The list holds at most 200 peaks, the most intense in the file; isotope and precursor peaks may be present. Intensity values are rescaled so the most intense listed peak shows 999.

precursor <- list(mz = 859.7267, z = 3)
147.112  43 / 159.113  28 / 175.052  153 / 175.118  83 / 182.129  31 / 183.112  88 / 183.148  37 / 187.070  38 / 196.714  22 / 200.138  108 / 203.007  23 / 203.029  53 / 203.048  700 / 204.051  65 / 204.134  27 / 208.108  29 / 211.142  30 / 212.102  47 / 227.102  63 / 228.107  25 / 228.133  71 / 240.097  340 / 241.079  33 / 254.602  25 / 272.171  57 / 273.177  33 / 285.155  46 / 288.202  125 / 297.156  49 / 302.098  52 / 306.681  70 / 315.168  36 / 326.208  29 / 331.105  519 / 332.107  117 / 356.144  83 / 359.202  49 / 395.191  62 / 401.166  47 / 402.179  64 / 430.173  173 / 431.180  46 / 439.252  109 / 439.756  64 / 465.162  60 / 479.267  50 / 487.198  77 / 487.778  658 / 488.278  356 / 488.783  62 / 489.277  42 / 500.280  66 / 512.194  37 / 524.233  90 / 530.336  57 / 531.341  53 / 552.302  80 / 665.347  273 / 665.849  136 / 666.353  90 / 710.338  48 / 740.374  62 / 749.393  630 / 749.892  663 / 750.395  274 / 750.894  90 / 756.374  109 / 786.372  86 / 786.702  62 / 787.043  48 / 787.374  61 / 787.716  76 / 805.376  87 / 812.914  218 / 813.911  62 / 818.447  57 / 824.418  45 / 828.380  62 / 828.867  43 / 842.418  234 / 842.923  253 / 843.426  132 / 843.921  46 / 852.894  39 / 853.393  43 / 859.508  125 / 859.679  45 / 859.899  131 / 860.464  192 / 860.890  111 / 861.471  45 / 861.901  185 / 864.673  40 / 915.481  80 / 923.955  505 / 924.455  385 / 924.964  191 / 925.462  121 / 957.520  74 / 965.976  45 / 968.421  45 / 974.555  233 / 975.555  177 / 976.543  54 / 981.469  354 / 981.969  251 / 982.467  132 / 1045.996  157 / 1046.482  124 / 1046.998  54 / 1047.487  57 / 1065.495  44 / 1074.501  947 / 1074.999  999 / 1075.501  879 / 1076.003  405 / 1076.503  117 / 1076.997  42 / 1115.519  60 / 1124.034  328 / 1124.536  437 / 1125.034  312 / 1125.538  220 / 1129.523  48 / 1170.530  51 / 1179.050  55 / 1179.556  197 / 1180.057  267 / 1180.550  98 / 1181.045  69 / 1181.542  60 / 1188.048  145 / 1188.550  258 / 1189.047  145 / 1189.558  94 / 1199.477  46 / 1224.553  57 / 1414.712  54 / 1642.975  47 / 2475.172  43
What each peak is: {"175.118": "y1 +R", "359.202": "y3 +PS", "306.681": "y5(2+) +PR", "439.252": "y8(2+) +PPA", "974.555": "y9 +P", "487.778": "y9(2+)", "552.302": "y10(2+) +E", "665.347": "y12(2+) +PE", "749.393": "y14(2+) +PA", "842.418": "y16(2+) +GE", "923.955": "y17(2+) +Y", "981.469": "y18(2+) +D", "1045.996": "y19(2+) +E", "1074.501": "y20(2+) +G", "1124.034": "y21(2+) +V", "1188.048": "y22(2+) +Q", "203.048": "b1 +(ac)-C(cam)", "331.105": "b2 +Q", "430.173": "b3 +V", "487.198": "b4 +G", "957.520": "y9-NH3", "479.267": "y9-NH3(2+)", "1065.495": "y20-H2O(2+)", "1115.519": "y21-NH3(2+)", "1179.050": "y22-H2O(2+)", "1179.556": "y22-NH3(2+)", "175.052": "a1", "402.179": "a3", "187.070": "int. GE", "200.138": "int. QV-CO", "227.102": "int. EP", "228.133": "int. QV", "285.155": "int. QVG", "302.098": "int. GED", "356.144": "int. PEE", "395.191": "int. EPAP", "401.166": "int. VGED", "465.162": "int. GEDY", "524.233": "int. PAPEE", "204.051": "b1+i", "228.107": "int. EP+i", "332.107": "b2+i", "431.180": "b3+i", "439.756": "y8(2+)+i", "488.278": "y9(2+)+i", "488.783": "y9(2+)+2i", "665.849": "y12(2+)+i", "666.353": "y12(2+)+2i", "749.892": "y14(2+)+i", "750.395": "y14(2+)+2i", "750.894": "y14(2+)+3i", "842.923": "y16(2+)+i", "843.426": "y16(2+)+2i", "843.921": "y16(2+)+3i", "924.455": "y17(2+)+i", "924.964": "y17(2+)+2i", "925.462": "y17(2+)+3i", "975.555": "y9+i", "981.969": "y18(2+)+i", "982.467": "y18(2+)+2i", "1074.999": "y20(2+)+i", "1075.501": "y20(2+)+2i", "1076.003": "y20(2+)+3i", "1124.536": "y21(2+)+i", "1125.034": "y21(2+)+2i", "1125.538": "y21(2+)+3i", "1180.057": "y22-NH3(2+)+i", "1180.550": "y22-NH3(2+)+2i", "1181.045": "y22-NH3(2+)+3i", "1188.550": "y22(2+)+i", "1189.047": "y22(2+)+2i", "1189.558": "y22(2+)+3i"}
Assignment: (ac)-C(cam)QVGEDYGEPAPEEPPPAPRPSR [near certain, 99%]
Mods: acetylation on the N-terminus and carbamidomethylation on C1
Molecular formula: C110H165N31O39S
Precursor error: -0.7 ppm
Explained intensity: 77%
Bonds covered: 15 of 22
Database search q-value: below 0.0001
Protein: Cytoplasmic tRNA 2-thiolation protein 2 (CTU2, Q2VPK5)
Residues: 2-24
Measured neutral mass: 2576.158 Da
Order taken from the database: G8-E9, P10-A11, P12-E13, P16-A18, P19-R20, P21-S22

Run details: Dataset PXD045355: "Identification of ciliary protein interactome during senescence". Sample organism: Homo sapiens. The study asks how the ciliary protein FBF1 moves from the ciliary base to the nucleus during senescence in stressed renal epithelial cells. BirA-based proximity labelling with FBF1 as bait (compared with BirA alone) was done in unirradiated cells and 10 days after ionizing radiation. APEX2 proximity labelling with CENEXIN1 (ODF2) as bait (compared with APEX2 alone) identified further interactors. Sample conditions: strain: RPTEC/TERT1; material: renal proximal tubular epithelial cells; genotype: APEX2 only; extract: streptavidin enrichment of biotinylated proteins. Digestion was done with trypsin. Note that the instrument was Q Exactive.